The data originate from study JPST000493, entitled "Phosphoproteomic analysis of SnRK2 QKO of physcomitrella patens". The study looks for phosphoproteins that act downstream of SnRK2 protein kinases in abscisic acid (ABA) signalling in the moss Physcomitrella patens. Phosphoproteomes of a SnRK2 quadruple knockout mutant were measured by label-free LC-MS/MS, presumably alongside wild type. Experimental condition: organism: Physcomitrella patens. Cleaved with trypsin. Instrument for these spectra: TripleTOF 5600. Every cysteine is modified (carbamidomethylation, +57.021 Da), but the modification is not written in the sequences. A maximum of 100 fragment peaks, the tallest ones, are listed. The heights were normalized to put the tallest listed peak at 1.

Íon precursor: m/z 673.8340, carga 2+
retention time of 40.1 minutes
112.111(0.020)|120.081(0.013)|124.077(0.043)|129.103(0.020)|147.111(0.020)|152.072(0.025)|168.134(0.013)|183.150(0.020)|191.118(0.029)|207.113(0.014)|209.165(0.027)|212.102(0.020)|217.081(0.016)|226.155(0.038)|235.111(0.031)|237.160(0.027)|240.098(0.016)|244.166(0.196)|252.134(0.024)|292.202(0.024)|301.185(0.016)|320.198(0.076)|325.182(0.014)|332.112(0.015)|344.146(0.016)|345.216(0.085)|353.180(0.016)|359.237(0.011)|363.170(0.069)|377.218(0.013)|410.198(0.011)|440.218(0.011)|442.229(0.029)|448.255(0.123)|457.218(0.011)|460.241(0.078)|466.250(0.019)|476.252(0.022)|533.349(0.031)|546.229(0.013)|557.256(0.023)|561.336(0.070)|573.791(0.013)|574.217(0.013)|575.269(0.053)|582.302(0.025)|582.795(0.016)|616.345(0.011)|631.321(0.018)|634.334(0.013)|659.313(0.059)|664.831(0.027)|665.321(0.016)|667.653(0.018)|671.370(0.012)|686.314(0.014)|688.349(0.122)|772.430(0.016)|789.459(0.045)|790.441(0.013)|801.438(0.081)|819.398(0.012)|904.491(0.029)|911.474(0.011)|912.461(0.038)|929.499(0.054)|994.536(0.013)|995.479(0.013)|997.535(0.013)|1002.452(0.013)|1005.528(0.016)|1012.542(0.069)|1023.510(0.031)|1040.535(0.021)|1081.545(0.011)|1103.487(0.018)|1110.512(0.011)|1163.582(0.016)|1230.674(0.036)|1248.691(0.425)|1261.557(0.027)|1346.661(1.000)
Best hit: EREMDLDLTPK
Confidence: 60%
Competing matches: EREMLDDLTPK, probability 25%
The peaks leave doubt about the order of one residue pair.
Fragment assignments (top candidate): y1 at 147.111 | y2 at 244.166 | y3 at 345.216 | y7 at 801.438 | b4 at 546.229 | b8 at 1002.452 | b9 at 1103.487 | y1-H2O at 129.103 | y2-H2O at 226.155 | prec-H2O++ at 664.831 | prec-NH3++ at 665.321 | prec at 1346.661